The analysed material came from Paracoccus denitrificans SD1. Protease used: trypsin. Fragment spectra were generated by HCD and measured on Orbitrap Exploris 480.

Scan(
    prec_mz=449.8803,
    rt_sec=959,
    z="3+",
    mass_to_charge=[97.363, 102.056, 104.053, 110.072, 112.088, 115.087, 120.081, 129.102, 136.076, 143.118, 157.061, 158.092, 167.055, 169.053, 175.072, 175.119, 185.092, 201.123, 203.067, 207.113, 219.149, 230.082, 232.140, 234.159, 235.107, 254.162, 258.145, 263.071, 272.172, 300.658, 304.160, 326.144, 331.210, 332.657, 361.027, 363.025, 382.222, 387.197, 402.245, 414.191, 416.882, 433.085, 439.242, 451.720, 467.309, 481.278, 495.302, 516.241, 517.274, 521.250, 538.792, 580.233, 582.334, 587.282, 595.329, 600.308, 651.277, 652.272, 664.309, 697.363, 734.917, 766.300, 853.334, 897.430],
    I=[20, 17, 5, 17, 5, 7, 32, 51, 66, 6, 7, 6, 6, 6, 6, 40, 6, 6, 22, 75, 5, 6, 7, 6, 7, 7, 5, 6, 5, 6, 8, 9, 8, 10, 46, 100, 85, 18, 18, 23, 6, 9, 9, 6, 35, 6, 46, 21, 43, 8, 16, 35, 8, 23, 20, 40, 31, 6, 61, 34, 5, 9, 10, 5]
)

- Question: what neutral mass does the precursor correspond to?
  Take the m/z, subtract 1.00728, multiply what remains by 3, and you get 1346.619 Da.

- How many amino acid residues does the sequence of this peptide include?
  Residues: 12.

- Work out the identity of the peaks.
  102.056 -> immonium E, 104.053 -> immonium M, 112.088 -> immonium R-NH3, 158.092 -> y1-NH3, 175.119 -> y1, 254.162 -> b2, 258.145 -> int(GIS), 304.160 -> y2, 326.144 -> y5++, 382.222 -> b4, 387.197 -> y3-CH4SO, 467.309 -> a5, 495.302 -> b5, 516.241 -> y4-CH4SO, 580.233 -> y4, 582.334 -> b6, 651.277 -> y5, 697.363 -> b7, 766.300 -> y6, 853.334 -> y7, 897.430 -> b9

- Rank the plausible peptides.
  RPAGISDAEM(+15.99)ER - very strong